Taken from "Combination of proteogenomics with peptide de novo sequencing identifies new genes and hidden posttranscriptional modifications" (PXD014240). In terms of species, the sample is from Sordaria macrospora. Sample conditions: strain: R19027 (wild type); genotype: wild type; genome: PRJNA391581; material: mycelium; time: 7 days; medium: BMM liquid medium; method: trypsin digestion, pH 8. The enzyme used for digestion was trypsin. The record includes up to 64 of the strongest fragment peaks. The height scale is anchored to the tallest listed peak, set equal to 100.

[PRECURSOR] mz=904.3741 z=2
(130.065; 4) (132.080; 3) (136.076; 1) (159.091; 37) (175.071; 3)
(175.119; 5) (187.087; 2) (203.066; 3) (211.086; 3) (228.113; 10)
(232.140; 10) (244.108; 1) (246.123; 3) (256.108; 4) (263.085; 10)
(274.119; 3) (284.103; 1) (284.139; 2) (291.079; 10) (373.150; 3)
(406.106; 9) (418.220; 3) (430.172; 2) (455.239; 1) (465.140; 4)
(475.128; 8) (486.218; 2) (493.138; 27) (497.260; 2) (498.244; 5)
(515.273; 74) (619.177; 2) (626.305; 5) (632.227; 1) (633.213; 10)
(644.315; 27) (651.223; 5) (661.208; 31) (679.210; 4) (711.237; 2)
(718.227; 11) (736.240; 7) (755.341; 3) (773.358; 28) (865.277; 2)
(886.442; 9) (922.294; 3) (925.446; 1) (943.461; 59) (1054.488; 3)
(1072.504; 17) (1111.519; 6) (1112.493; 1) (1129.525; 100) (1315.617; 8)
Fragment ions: y1 +R = 175.119; y2 +G = 232.140; y3 +W = 418.220; y4 +P = 515.273; y5 +E = 644.315; y6 +E = 773.358; y7 +L = 886.442; y8 +G = 943.461; y9 +E = 1072.504; y10 +G = 1129.525; y11 +W = 1315.617; b2 +C[Pyro-carbamidomethyl]F = 291.079; b3 +D = 406.106; b4 +S = 493.138; b5 +W = 679.210; b6 +G = 736.240; b7 +E = 865.277; b8 +G = 922.294; y4-H2O = 497.260; y4-NH3 = 498.244; y5-H2O = 626.305; y6-H2O = 755.341; y8-H2O = 925.446; y9-H2O = 1054.488; y10-H2O = 1111.519; y10-NH3 = 1112.493; b4-H2O = 475.128; b5-H2O = 661.208; b6-H2O = 718.227; a2 = 263.085; a4 = 465.140; a5 = 651.223; internal DS-CO = 175.071; internal DS = 203.066; internal WG = 244.108; internal SW-CO = 246.123; internal SW-H2O = 256.108; internal SW = 274.119; internal PW = 284.139; internal WGE = 373.150; internal WGEG = 430.172; Imm-W = 159.091
Candidates, best first:
- C[Pyro-carbamidomethyl]FDSWGEGLEEPWGR (confidence 0.75)